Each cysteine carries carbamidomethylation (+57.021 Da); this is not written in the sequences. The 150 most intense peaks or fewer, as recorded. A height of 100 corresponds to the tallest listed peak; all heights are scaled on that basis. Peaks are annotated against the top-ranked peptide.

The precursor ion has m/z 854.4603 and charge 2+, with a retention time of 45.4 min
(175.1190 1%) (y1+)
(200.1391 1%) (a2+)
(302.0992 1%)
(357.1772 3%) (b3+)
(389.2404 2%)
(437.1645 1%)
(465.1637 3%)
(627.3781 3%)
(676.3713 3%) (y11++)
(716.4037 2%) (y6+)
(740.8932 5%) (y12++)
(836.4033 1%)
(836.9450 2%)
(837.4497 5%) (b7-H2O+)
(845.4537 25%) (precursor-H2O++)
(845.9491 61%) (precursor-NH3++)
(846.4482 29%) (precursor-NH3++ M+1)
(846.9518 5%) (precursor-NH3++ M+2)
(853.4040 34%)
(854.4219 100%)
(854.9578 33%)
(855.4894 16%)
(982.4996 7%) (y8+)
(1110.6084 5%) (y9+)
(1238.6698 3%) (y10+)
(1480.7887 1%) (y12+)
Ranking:
- QVELQKEHQQTLAR | confident
Formula: C72H122N24O24 | Monoisotopic mass: 1706.9064 Da | Mass error: -0.2 ppm | Bond coverage: 7 of 13 | Protein: Uncharacterized protein (PP_0319, Q88R15)

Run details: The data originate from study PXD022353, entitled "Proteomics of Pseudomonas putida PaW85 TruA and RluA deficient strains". Species sampled: Pseudomonas putida KT2440. Experimental condition: strain: PaW85 (KT2440 isogenic); material: whole cells; genotype: wild type; medium: M9 glucose + casamino acids; time: mid-log phase. The proteins had been digested by trypsin. Data were collected on LTQ Orbitrap XL.